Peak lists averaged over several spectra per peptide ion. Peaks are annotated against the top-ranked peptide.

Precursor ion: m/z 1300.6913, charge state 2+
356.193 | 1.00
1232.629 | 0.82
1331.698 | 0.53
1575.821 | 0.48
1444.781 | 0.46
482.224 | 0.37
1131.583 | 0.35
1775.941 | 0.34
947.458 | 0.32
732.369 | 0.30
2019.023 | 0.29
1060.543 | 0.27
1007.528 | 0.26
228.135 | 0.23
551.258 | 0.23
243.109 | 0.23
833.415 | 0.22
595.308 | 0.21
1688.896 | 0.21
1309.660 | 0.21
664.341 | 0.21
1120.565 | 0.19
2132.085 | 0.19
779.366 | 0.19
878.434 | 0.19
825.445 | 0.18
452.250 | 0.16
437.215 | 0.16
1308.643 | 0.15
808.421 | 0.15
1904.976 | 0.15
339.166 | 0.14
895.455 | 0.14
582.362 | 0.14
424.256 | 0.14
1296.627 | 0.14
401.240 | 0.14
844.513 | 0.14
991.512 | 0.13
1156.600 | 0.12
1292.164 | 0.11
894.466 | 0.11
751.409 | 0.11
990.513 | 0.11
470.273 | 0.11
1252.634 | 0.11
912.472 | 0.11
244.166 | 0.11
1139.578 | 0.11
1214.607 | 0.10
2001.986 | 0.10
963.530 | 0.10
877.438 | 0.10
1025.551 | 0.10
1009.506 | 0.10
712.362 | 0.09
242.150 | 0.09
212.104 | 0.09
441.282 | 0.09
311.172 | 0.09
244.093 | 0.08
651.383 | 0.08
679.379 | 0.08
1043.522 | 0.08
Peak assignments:
356.193  b3
1232.629  y11
1331.698  y12
1575.821  y14
1444.781  y13
482.224  y4
1131.583  y10
1775.941  y16
947.458  y8
732.369  y6
2019.023  y18
1060.543  y9
228.135  b2
243.109  internal NQ
833.415  y7
595.308  y5
1688.896  y15
825.445  b7
452.250  b4-NH3
808.421  b7-NH3
1904.976  y17
339.166  b3-NH3
895.455  b8-NH3
582.362  b5
1156.600  b10
894.466  b8-H2O
912.472  b8
1139.578  b10-NH3
1214.607  y11-H2O
2001.986  y18-NH3
242.150  internal QL
244.093  internal NE
679.379  b6-NH3
1043.522  y9-NH3
Ranking:
  INQLLNESLMLVTALNTHIGYDK - 99%
Protein match: Fumarate hydratase class II (fumC, P05042); Location: 398-420; Organism: Escherichia coli; Residues whose order the peaks leave open: I1-N2, G20-K23

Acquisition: The sample originates from Escherichia coli. Fragmentation by HCD.